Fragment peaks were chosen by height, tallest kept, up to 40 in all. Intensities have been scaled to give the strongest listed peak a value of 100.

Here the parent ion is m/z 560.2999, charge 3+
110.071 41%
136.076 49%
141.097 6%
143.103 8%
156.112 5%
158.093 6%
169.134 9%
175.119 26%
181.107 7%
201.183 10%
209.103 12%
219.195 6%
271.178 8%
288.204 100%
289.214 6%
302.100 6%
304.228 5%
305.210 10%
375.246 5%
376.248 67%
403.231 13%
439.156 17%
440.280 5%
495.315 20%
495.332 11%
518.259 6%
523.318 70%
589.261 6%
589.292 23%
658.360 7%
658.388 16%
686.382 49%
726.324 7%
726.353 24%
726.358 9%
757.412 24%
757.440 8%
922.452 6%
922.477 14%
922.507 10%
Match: [+304.2054]-AFYAPVHADDLR (very strong, 99%)
Modified residues: an iTRAQ 8-plex tag on the N-terminus
Calculated monoisotopic mass: 1677.8782 Da
Error: -0.2 ppm
Matched intensity: 83%
Bonds covered: 10 of 11
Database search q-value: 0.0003
Protein match: Solute carrier family 12 member 2 (SLC12A2, A0ABI7YV03)
Protein positions: 845-856
Observed mass: 1677.878 Da
Stretches of unproven order: P5-V6
Interpreted peaks:
110.071 41% (imm H)
136.076 49% (imm Y)
141.097 6% (unassigned)
143.103 8% (unassigned)
156.112 5% (unassigned)
158.093 6% (y1-NH3)
169.134 9% (unassigned)
175.119 26% (y1)
181.107 7% (internal-HA-CO)
201.183 10% (unassigned)
209.103 12% (internal-HA)
219.195 6% (unassigned)
271.178 8% (y2-NH3)
288.204 100% (y2)
289.214 6% (unassigned)
302.100 6% (internal-ADD)
304.228 5% (unassigned)
305.210 10% (whole tag)
375.246 5% (unassigned)
376.248 67% (b1)
403.231 13% (y3)
439.156 17% (internal-HADD)
440.280 5% (unassigned)
495.315 20% (a2)
495.332 11% (unassigned)
518.259 6% (y4)
523.318 70% (b2)
589.261 6% (unassigned)
589.292 23% (y5)
658.360 7% (unassigned)
658.388 16% (a3)
686.382 49% (b3)
726.324 7% (unassigned)
726.353 24% (y6)
726.358 9% (unassigned)
757.412 24% (b4)
757.440 8% (unassigned)
922.452 6% (unassigned)
922.477 14% (y8)
922.507 10% (unassigned)

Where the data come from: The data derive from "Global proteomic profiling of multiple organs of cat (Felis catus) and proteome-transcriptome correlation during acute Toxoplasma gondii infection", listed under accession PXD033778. Species of origin: Felis catus. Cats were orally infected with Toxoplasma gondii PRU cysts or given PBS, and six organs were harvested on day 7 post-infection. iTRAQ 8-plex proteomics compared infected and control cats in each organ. Sample details: time: 7 days post-infection. Protein digestion was performed with trypsin. For these measurements the instrument was TripleTOF 5600.